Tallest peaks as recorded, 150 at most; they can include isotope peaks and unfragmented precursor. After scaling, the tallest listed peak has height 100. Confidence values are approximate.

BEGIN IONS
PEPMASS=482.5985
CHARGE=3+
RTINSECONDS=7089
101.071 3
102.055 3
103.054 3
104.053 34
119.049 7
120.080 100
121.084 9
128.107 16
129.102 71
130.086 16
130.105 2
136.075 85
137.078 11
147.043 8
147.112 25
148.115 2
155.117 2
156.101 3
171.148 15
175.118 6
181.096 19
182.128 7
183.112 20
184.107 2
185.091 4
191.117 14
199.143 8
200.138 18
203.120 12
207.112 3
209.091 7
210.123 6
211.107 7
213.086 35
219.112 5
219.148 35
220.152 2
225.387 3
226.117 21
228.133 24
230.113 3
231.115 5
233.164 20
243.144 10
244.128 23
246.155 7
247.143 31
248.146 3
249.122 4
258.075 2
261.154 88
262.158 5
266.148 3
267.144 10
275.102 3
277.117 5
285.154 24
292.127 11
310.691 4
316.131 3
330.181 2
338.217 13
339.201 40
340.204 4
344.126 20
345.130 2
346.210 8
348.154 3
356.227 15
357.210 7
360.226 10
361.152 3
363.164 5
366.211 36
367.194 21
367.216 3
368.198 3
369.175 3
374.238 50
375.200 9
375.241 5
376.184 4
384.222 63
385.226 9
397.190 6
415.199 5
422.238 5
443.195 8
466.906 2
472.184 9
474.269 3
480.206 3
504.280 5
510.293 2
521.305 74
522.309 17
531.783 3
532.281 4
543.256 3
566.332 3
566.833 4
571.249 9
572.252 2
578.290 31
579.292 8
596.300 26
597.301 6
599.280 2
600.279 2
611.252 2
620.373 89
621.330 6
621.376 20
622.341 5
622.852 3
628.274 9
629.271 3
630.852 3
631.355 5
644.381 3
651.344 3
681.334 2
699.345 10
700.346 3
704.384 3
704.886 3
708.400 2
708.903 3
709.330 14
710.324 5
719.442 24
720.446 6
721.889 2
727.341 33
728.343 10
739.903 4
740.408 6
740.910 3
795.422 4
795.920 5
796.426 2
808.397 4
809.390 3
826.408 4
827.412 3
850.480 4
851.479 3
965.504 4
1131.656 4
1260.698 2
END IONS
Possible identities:
1) QVGVPDMVVFLNK (firm, 99%)
Formula: C66H108N16O18S
Precursor mass error: -0.8 ppm
Share of listed intensity explained: 71%
Measured neutral mass: 1444.774 Da
Order taken from the database: Q1-V2
Peak assignments: 147.112 -> y1 +K; 261.154 -> y2 +N; 374.238 -> y3 +L; 521.305 -> y4 +F; 620.373 -> y5 +V; 310.691 -> y5(2+); 719.442 -> y6 +V; 360.226 -> y6(2+); 850.480 -> y7 +M; 965.504 -> y8 +D; 531.783 -> y9(2+) +P; 228.133 -> b2 +QV; 285.154 -> b3 +G; 384.222 -> b4 +V; 596.300 -> b6 +PD; 727.341 -> b7 +M; 826.408 -> b8 +V; 129.102 -> y1-H2O; 130.086 -> y1-NH3; 243.144 -> y2-H2O; 244.128 -> y2-NH3; 356.227 -> y3-H2O; 357.210 -> y3-NH3; 504.280 -> y4-NH3; 210.123 -> b2-H2O; 211.107 -> b2-NH3; 267.144 -> b3-H2O; 366.211 -> b4-H2O; 367.194 -> b4-NH3; 578.290 -> b6-H2O; 709.330 -> b7-H2O; 808.397 -> b8-H2O; 101.071 -> a1; 200.138 -> a2; 699.345 -> a7; 171.148 -> internal VV-CO; 185.091 -> internal PD-CO; 199.143 -> internal VV; 203.120 -> internal MV-CO; 213.086 -> internal PD; 219.148 -> internal VF-CO; 231.115 -> internal MV; 247.143 -> internal VF; 330.181 -> internal MVV; 344.126 -> internal PDM; 346.210 -> internal VVF; 369.175 -> internal GVPD; 375.200 -> internal FLN; 443.195 -> internal VPDM; 474.269 -> internal VFLN; 104.053 -> M immonium; 120.080 -> F immonium; 121.084 -> F immonium isotope; 130.105 -> y1-H2O isotope; 148.115 -> y1 isotope; 220.152 -> internal VF-CO isotope; 248.146 -> internal VF isotope; 262.158 -> y2 isotope; 345.130 -> internal PDM isotope; 367.216 -> b4-H2O isotope; 368.198 -> b4-NH3 isotope; 375.241 -> y3 isotope; 385.226 -> b4 isotope; 522.309 -> y4 isotope; 579.292 -> b6-H2O isotope; 597.301 -> b6 isotope; 621.376 -> y5 isotope; 700.346 -> a7 isotope; 720.446 -> y6 isotope; 728.343 -> b7 isotope; 827.412 -> b8 isotope; 851.479 -> y7 isotope

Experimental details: Conditions of this sample: organism: Arabidopsis thaliana; strain: Col-0; material: purified chloroplasts from rosette leaves; time: about 9 weeks after sowing; medium: potting mix, short day (10 h light); extract: PreOmics iST lysis, S-trap tryptic digest. Enzyme: trypsin. Mass spectrometer Q Exactive HF, fragmentation HCD.